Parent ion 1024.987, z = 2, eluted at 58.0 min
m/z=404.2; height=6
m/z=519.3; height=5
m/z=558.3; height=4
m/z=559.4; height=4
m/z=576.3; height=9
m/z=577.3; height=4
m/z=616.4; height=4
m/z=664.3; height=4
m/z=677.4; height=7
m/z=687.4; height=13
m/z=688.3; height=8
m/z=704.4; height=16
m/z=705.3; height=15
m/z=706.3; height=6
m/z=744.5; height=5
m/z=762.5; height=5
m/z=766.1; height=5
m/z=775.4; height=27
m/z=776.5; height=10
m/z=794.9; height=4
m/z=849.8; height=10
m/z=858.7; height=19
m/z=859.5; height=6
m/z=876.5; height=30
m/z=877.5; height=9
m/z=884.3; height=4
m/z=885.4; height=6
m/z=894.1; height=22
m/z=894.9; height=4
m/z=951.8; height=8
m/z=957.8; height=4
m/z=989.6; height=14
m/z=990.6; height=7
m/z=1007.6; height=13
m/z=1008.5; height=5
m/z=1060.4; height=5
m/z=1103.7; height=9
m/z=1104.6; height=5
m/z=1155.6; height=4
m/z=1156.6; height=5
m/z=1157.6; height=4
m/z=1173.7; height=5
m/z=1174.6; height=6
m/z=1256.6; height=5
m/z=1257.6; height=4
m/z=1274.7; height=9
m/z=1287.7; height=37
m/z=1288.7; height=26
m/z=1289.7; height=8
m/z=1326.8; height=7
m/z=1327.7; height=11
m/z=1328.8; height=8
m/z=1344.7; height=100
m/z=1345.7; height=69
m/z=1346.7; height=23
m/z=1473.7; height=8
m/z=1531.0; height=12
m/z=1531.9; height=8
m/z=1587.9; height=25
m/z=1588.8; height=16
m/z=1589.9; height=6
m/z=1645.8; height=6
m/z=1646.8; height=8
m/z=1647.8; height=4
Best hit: FN[Deamidated]AQGWGPSNLTAQGDSAVK, likely; alternatively FNAQ[Deamidated]GWGPSNLTAQGDSAVK, long shot
The doubt is over which residue is modified.
From protein: Arabinogalactan oligomer / maltooligosaccharide transport system substrate-binding protein (SAMN02745229_03142, A0A1M6BE07)
Protein's organism: Butyrivibrio fibrisolvens
Observed mass: 2047.959 Da
Peak labels, assuming the first:
404.2	y4
576.3	y6
704.4	y7
775.4	y8
876.5	y9
989.6	y10
1103.7	y11
1287.7	y13
1344.7	y14
766.1	y15^2
1587.9	y16
858.7	y17^2
894.1	y18^2
762.5	b7
1060.4	b10
1274.7	b12
1473.7	b14
1645.8	b16
558.3	y6-H2O
559.4	y6-NH3
1326.8	y14-H2O
1155.6	b11-H2O
1156.6	b11-NH3
1256.6	b12-H2O
677.4	a6
687.4	b6-H2O or y7-NH3
1327.7	y14-NH3 or b13-H2O
577.3	y6 13C
776.5	y8 13C
877.5	y9 13C
990.6	y10 13C
1104.6	y11 13C
1157.6	b11-NH3 13C
1288.7	y13 13C
1588.8	y16 13C

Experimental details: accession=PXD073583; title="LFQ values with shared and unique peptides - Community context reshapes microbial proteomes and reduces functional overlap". The sample: medium: YCFA medium. The sample was digested using trypsin. Precursor fragmentation: CID. Fragment m/z values are accurate only to about 0.5.